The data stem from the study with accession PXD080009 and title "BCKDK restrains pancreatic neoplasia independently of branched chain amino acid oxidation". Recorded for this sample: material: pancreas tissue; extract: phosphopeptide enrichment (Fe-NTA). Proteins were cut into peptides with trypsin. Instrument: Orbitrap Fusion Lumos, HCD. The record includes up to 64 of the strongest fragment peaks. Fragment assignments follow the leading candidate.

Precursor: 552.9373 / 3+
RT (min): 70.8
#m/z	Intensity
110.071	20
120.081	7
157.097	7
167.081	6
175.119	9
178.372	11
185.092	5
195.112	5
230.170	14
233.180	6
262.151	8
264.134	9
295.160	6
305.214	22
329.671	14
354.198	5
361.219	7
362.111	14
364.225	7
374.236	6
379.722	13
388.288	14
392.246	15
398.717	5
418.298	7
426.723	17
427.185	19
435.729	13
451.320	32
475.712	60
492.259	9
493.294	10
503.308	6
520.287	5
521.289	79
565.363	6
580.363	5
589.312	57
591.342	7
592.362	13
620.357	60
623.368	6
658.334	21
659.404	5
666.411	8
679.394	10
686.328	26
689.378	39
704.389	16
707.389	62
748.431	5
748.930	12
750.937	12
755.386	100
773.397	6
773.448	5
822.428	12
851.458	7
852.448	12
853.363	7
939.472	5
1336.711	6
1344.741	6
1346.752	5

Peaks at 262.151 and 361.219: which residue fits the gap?
The residue matching the gap of 99.068 is valine (V), residue mass 99.068.

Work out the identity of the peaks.
SP-CO internal at 157.097, SP-H2O internal at 167.081, y(1) at 175.119, SP internal at 185.092, PP internal at 195.112, y(2) at 262.151, y(5)^2 at 295.160, tag ion at 305.214, y(6)-H3PO4^2 at 329.671, y(3) at 361.219, PPS[Phospho] internal at 362.111, b(1) at 392.246, y(8)-H3PO4^2 at 426.723, y(7)^2 at 427.185, y(8)^2 at 475.712, y(4) at 492.259, a(2) at 493.294, b(2) at 521.289, y(5) at 589.312, a(3) at 592.362, b(3) at 620.357, y(6)-H3PO4 at 658.334, a(4) at 679.394, b(4)-H2O at 689.378, b(4) at 707.389, y(7)-H3PO4 at 755.386, y(7) at 853.363, y(9)-H3PO4 at 939.472

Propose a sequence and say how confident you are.
* [TMTpro]-SEVSPPS[Phospho]PMVSR (99%)